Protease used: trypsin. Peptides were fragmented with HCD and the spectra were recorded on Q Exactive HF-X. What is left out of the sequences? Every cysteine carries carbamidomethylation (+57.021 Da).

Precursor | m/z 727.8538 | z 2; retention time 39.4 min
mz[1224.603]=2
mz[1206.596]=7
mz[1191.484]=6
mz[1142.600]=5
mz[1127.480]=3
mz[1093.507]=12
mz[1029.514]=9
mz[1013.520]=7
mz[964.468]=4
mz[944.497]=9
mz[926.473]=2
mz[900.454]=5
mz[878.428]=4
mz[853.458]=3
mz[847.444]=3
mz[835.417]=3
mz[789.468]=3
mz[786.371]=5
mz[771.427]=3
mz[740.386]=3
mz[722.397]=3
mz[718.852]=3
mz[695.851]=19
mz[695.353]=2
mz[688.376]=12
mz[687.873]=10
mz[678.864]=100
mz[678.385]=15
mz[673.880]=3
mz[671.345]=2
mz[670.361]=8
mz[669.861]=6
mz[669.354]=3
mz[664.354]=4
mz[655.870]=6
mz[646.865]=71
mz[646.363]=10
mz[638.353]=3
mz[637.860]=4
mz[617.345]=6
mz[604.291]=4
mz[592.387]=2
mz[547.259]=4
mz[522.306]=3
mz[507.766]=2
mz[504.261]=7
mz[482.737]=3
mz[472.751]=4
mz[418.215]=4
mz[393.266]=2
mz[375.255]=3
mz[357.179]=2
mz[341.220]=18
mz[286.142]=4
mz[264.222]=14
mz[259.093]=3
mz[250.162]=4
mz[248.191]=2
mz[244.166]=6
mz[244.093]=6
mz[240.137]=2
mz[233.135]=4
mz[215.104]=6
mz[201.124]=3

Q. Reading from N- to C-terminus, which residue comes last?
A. Lysine, i.e. K.

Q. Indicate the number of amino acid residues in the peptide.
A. It has 12 residues.

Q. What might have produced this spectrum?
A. SR(+6.02)QGS(+79.97)LAM(+15.99)EELK(+4.03) [95%]

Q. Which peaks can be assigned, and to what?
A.
264.222  y2
393.266  y3
522.306  y4
669.354  y5
740.386  y6
853.458  y7
250.162  b2
786.371  b7
1191.484  b10
375.255  y3-H2O
789.468  y7-CH4SO
233.135  b2-NH3
418.215  b4-NH3
504.261  b5-H3PO4
617.345  b6-H3PO4
688.376  b7-H3PO4
835.417  b8-H3PO4
964.468  b9-H3PO4
482.737  b9-H3PO4++
1093.507  b10-H3PO4
1127.480  b10-CH4SO
547.259  b10-H3PO4++
1206.596  b11-H3PO4
678.864  p-H3PO4++
695.851  p-CH4SO++
718.852  p-H2O++
259.093  internal EE

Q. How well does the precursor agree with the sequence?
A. +3.4 ppm, based on a calculated m/z of 727.8513.